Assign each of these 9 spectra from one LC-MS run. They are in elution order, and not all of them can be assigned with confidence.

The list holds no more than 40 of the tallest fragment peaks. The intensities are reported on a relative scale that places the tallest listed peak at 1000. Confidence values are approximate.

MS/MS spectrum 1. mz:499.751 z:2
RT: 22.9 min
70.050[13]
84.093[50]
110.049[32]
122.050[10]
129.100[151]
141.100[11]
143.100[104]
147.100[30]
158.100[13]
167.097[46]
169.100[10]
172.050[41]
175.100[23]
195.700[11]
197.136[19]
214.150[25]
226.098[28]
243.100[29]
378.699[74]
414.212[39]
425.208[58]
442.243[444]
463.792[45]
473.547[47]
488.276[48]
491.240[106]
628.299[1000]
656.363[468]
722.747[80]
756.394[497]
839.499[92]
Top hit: no reliable match

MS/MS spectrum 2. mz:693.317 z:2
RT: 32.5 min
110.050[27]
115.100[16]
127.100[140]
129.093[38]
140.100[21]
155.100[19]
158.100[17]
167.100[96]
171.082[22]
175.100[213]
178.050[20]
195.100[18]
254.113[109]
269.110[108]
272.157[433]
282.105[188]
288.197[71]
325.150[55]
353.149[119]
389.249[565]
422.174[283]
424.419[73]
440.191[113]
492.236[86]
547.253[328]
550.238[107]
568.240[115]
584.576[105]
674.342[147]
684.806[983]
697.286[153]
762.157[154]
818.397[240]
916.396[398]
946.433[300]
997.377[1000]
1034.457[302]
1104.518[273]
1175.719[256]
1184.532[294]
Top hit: [Carbamidomethyl]-HSASQEGQDTIR (0.50); H[Carbamidomethyl]SASQEGQDTIR (0.15)
Explained peaks, taking the likeliest candidate: 288.197: y2, 353.149: b3, 389.249: y3, 422.174: b4-18, 440.191: b4, 550.238: b5-18, 568.240: b5, 684.806: parent-17^2, 697.286: b6, 818.397: y7, 997.377: b9, 1104.518: y10

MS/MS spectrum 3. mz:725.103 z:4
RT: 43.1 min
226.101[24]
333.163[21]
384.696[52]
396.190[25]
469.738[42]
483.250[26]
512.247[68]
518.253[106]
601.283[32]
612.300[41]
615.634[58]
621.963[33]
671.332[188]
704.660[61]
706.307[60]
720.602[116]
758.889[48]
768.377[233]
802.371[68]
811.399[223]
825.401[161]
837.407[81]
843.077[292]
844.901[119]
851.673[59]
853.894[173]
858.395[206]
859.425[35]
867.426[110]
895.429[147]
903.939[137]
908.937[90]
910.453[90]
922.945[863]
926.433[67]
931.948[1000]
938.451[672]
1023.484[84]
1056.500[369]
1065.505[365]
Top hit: EGGKGPRGETGPAGRP[Oxidation]GEVGPP[Oxidation]GPP[Oxidation]GPAGEK (0.35)
Explained peaks: 333.163: b7-17^2, 384.696: y8^2, 483.250: y5-18, 518.253: y11^2, 671.332: y7, 720.602: parent-18^4, 768.377: y8, 825.401: y9, 844.901: b18-18^2, 853.894: b18^2, 922.945: b20-18^2, 931.948: b20^2, 938.451: y10, 1056.500: b23-18^2, 1065.505: b23^2

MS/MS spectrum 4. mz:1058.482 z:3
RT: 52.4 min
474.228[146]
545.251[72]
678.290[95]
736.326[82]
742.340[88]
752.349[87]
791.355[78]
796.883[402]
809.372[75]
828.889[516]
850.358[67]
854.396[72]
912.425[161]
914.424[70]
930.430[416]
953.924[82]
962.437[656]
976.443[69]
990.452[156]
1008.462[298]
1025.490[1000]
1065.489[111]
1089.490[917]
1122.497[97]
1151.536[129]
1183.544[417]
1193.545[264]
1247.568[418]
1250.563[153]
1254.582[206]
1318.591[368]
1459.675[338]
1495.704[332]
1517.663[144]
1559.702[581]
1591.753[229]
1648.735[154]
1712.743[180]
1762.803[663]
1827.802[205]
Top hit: GGAGP[Oxidation]P[Oxidation]GPEGGKGAAGPP[Oxidation]GPP[Oxidation]GAAGTP[Oxidation]GLQGM[Oxidation]P[Oxidation]GER (0.15); GGAGPP[Oxidation]GP[Oxidation]EGGKGAAGPP[Oxidation]GPP[Oxidation]GAAGTP[Oxidation]GLQGM[Oxidation]P[Oxidation]GER (0.15)
Explained peaks, taking the likeliest candidate: 474.228: y4, 545.251: y10^2, 678.290: y6, 742.340: y7-64, 796.883: y17-64^2, 828.889: y17^2, 953.924: y20-17^2, 962.437: y20^2, 976.443: y9, 1025.490: y10-64, 1089.490: y10, 1122.497: b14, 1193.545: b15, 1247.568: y12, 1250.563: b16, 1318.591: y13, 1495.704: y16-64, 1517.663: b19, 1559.702: y16

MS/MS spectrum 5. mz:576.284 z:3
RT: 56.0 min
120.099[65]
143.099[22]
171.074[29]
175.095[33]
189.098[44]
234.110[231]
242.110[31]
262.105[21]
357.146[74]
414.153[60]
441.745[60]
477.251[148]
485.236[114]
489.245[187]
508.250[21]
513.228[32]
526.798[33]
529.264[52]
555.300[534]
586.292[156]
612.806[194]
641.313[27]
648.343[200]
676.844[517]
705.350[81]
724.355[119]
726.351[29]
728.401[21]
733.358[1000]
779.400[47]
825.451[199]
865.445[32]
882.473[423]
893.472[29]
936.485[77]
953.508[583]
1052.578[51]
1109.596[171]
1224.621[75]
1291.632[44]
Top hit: GFP[Oxidation]GQDGLAGPKGAPGER (0.35)
Explained peaks: 508.250: y16^3, 526.798: y11^2, 529.264: y5, 555.300: y12^2, 586.292: y6, 612.806: y13^2, 676.844: y14^2, 705.350: y15^2, 1052.578: y11, 1109.596: y12, 1224.621: y13

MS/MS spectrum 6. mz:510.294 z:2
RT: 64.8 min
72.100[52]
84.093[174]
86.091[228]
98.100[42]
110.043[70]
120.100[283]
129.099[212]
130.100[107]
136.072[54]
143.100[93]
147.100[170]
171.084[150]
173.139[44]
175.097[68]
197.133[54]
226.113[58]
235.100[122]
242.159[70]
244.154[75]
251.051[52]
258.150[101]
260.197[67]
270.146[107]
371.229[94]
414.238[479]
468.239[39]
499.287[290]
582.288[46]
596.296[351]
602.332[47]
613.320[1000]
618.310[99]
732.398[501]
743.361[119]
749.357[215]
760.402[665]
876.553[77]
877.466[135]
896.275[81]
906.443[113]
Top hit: K[Methyl]DLQNFLK (0.85)
Theoretical neutral mass: 1018.5811 Da; Order not fixed by the main ion series: D2-L3, L7-K8
Explained peaks: 260.197: y2, 371.229: b3, 499.287: b4, 596.296: b5-17, 613.320: b5, 743.361: b6-17, 760.402: b6, 877.466: y7

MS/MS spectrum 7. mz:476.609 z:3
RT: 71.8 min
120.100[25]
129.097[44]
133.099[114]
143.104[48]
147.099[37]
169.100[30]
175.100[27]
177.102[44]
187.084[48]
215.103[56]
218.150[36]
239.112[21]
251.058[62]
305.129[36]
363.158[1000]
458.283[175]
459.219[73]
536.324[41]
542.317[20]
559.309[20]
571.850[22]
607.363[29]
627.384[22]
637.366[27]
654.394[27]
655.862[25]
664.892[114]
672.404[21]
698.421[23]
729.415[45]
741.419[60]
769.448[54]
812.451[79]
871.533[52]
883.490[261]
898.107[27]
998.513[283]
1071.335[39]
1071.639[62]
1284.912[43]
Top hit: VDAASLK[Methyl]GLNNLAK (0.90)
Theoretical neutral mass: 1426.8144 Da; Order not fixed by the main ion series: S5-L6, N10-L12, A13-K14
Explained peaks: 215.103: b2, 218.150: y2, 536.324: y10^2, 559.309: y5, 571.850: y11^2, 607.363: y12^2, 664.892: y13^2, 672.404: y6, 729.415: y7, 871.533: y8, 1071.639: y10

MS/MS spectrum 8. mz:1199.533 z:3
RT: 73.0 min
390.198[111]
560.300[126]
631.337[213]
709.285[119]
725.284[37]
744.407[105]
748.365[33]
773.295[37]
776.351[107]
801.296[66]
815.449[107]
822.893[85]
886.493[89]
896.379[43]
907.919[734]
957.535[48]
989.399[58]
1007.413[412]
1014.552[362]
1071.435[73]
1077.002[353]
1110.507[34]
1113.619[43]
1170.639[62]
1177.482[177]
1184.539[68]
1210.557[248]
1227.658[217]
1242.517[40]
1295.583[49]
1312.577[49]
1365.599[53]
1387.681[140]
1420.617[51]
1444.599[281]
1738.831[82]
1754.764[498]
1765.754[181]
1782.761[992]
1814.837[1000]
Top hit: GSEGSPGHP[Oxidation]GQP[Oxidation]GPP[Oxidation]GP[Oxidation]PGAP[Oxidation]GPC[Carbamidomethyl]C[Carbamidomethyl]GGVGAAAIAGIGGEK (0.20); GSEGSPGHP[Oxidation]GQP[Oxidation]GP[Oxidation]PGPP[Oxidation]GAP[Oxidation]GPC[Carbamidomethyl]C[Carbamidomethyl]GGVGAAAIAGIGGEK (0.20)
Explained peaks, taking the likeliest candidate: 390.198: y4, 560.300: y6, 631.337: y7, 709.285: b8, 744.407: y8, 815.449: y9, 822.893: y18^2, 886.493: y10, 907.919: y20^2, 957.535: y11, 989.399: b11-18, 1007.413: b11, 1014.552: y12, 1077.002: y24^2, 1113.619: y13, 1170.639: y14, 1177.482: b13, 1210.557: y27^2, 1227.658: y15, 1295.583: y29^2, 1387.681: y16, 1444.599: b16, 1754.764: a20, 1765.754: b20-17, 1782.761: b20, 1814.837: y20

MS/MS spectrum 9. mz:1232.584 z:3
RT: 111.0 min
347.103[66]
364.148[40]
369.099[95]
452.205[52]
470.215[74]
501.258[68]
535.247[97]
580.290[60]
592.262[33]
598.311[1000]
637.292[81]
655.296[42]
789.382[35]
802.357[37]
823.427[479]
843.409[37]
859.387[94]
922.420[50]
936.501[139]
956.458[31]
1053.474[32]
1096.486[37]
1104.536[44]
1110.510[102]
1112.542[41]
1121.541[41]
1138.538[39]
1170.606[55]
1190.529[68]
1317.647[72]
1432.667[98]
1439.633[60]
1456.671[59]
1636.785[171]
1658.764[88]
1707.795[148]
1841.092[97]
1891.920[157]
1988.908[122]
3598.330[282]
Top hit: TGDAGPVGPP[Oxidation]GP[Oxidation]P[Oxidation]GPPGPPGPPSAGFDFSFLPQPPQEK (0.15); TGDAGPVGP[Oxidation]PGPP[Oxidation]GPP[Oxidation]GPPGPPSAGFDFSFLPQPPQEK (0.15)
Explained peaks, taking the likeliest candidate: 501.258: y4, 535.247: P[Oxidation]P[Oxidation]GPPG internal, 598.311: y5, 637.292: b8-18, 655.296: b8, 823.427: y7, 922.420: b11, 936.501: y8, 1170.606: y10, 1317.647: y11, 1456.671: b17, 1636.785: y14, 1707.795: b20, 1891.920: y17, 1988.908: b23

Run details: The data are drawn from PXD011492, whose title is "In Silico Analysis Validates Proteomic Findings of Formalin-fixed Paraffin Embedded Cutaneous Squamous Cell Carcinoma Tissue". Sample: Homo sapiens. Conditions of this sample: material: skin tissue, formalin-fixed paraffin-embedded, laser-capture microdissected; clinical group: normal skin. The digestion used trypsin. Acquisition instrument: LTQ Orbitrap.